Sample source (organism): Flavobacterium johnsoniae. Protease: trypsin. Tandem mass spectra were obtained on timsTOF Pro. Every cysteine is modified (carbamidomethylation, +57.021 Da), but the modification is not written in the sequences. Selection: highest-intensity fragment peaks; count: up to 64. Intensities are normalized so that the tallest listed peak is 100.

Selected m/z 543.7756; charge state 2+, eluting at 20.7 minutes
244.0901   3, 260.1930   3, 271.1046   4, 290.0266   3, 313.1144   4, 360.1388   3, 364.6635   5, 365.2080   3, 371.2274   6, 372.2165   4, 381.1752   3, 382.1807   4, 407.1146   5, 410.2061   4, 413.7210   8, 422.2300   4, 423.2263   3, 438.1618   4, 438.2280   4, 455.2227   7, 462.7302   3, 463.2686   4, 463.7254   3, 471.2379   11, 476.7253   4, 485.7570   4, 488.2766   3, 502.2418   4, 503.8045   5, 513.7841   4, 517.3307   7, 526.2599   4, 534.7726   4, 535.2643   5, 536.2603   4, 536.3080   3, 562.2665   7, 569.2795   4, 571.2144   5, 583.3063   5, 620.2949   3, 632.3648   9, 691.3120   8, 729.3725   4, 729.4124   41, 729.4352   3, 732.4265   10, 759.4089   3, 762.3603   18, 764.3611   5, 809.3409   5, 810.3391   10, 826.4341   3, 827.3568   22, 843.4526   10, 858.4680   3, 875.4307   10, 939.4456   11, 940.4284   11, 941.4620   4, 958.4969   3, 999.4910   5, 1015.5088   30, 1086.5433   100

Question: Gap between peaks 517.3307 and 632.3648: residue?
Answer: The spacing of 115.0341 matches aspartate (D), whose residue mass is 115.0269.

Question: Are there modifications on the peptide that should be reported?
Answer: No.

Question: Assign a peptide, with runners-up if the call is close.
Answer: AGDNPDKELK
Chance of being right: 0.99

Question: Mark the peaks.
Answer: b3 at 244.0901; y2 at 260.1930; y6^2+ at 365.2080; y3-18 at 371.2274; y3-17 at 372.2165; y7-17^2+ at 413.7210; y7^2+ at 422.2300; b5-17 at 438.1618; int. NPDK at 455.2227; y8-17^2+ at 471.2379; y4 at 517.3307; precursor-18^2+ at 534.7726; precursor-17^2+ at 535.2643; int. PDKEL at 583.3063; y5 at 632.3648; y6 at 729.4124; b8-18 at 809.3409; b8-17 at 810.3391; y7-17 at 826.4341; b8 at 827.3568; y7 at 843.4526; b9 at 940.4284; y8-17 at 941.4620; y8 at 958.4969; y9 at 1015.5088; precursor at 1086.5433

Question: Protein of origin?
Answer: Multifunctional fusion protein (secDF, Q5I6C2), residues 39 to 48; number of other genes with the same peptide: 1.